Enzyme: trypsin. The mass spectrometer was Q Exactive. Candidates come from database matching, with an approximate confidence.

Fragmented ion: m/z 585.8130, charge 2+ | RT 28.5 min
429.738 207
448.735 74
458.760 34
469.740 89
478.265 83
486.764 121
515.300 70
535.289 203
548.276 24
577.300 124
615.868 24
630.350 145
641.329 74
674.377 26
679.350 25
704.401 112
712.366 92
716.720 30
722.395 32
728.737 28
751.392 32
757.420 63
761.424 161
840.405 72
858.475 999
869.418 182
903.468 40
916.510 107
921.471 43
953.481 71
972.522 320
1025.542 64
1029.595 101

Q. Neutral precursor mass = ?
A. 1169.611 Da, calculated as (m/z − 1.00728) × 2.

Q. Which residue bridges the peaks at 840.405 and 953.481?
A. The step is 113.076; leucine or isoleucine (L/I) has residue mass 113.084 and matches it.

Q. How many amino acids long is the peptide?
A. 11 residues in total.

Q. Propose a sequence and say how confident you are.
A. TPNPGPEFIAK
Reliability: 0.99

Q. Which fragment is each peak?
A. y8 (858.475); y9 (972.522); y8^2 (429.738); y10^2 (535.289); y7 (761.424); precursor-NH3^2 (577.300); y9^2 (486.764); y6 (704.401); internal PGPEFI (641.329); b8 (840.405); b9 (953.481)

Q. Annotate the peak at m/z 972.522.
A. The peak at m/z 972.522 is y9: the last 9 residues (NPGPEFIAK), charge 1+.

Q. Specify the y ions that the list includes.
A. y6, y7, y8, y9 and y10.

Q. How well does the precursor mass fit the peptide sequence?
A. Calc. m/z 585.8113, error +2.9 ppm.